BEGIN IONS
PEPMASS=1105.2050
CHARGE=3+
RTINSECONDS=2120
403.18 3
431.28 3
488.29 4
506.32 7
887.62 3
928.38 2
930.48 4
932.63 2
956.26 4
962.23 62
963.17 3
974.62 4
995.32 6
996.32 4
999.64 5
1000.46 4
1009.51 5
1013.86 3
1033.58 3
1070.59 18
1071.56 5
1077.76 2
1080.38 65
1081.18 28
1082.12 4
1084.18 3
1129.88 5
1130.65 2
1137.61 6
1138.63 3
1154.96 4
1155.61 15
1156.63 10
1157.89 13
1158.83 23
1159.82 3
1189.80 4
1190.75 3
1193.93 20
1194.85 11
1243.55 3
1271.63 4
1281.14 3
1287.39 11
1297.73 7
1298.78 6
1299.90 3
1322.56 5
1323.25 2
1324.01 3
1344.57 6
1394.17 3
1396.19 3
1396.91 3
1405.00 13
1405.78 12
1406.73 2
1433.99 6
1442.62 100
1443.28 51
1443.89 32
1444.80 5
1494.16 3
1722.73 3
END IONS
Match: DTDVPVDSVAGVPDSGIAHAIGYANESGIPFSR
ID confidence: 90%
Competing matches: -
Modifications: none
Precursor mass error: +1.0 ppm
Bonds covered: 11 of 32
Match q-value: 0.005
Neutral mass: 3312.593 Da
Order not fixed by the main ion series: D1-V4, P5-V6, D7-S8, P13-S15, G16-I21, G22-Y23, A24-I29, P30-R33
Marked peaks: 431.28 is b4; 488.29 is y4-H2O; 506.32 is y4; 928.38 is b9; 930.48 is y18++; 962.23 is y29+++; 999.64 is b10; 1000.46 is b10 13C; 1077.76 is y10; 1080.38 is y21++; 1129.88 is y22++; 1137.61 is b12-H2O; 1138.63 is b12-H2O 13C; 1155.61 is b12; 1156.63 is b12 13C; 1157.89 is y23++; 1193.93 is y24++; 1243.55 is y25++; 1297.73 is y12; 1298.78 is y12 13C; 1344.57 is y27++; 1405.00 is b29++; 1442.62 is y29++

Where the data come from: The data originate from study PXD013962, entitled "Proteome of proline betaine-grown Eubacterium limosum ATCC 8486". The specimen is from Eubacterium limosum. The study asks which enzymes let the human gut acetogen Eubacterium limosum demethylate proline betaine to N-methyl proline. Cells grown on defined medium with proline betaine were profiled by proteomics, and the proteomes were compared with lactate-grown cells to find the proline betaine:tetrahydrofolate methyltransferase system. The peptides result from digestion with trypsin. The instrument in this experiment was Orbitrap Fusion. Fragments were measured at unit resolution, so match them within 0.5 m/z.